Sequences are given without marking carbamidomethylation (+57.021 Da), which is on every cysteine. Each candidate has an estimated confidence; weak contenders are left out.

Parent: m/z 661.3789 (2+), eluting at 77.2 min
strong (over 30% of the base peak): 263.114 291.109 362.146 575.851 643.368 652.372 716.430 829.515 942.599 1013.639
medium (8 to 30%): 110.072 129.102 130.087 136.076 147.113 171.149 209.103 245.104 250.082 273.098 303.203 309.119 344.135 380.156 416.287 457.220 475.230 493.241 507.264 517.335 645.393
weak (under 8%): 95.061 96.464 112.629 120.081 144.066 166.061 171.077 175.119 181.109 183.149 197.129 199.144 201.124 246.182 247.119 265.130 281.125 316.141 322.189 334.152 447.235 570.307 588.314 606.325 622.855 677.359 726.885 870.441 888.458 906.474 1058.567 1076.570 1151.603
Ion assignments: 110.072 -> immonium H; 129.102 -> y1-H2O; 130.087 -> y1-NH3; 144.066 -> a1; 147.113 -> y1; 181.109 -> int. HA-CO; 209.103 -> int. HA; 246.182 -> y2; 281.125 -> a2; 291.109 -> b2-H2O; 303.203 -> y3; 309.119 -> b2; 322.189 -> int. HAL; 362.146 -> b3-H2O; 380.156 -> b3; 416.287 -> y4; 475.230 -> b4-H2O; 493.241 -> b4; 517.335 -> y5; 575.851 -> y11²⁺; 606.325 -> b5; 645.393 -> y6; 652.372 -> precursor-H2O²⁺; 677.359 -> b6; 716.430 -> y7; 829.515 -> y8; 888.458 -> b8-H2O; 906.474 -> b8; 942.599 -> y9; 1013.639 -> y10; 1058.567 -> b10-H2O; 1076.570 -> b10
Top hit: (ac)-EHALLAQTLGVK
Conf.: 75%

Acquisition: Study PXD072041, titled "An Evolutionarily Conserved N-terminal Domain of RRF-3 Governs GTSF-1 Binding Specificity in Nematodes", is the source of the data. Organisms in this study: Caenorhabditis briggsae and Pristionchus pacificus. Sample conditions: material: whole animals (gravid adults); genotype: wild type; treatment: IgG control (rabbit IgG); time: adult; extract: immunoprecipitation. The protein sample was treated with trypsin for digestion. Spectra were acquired by HCD fragmentation; the instrument was Q Exactive Plus.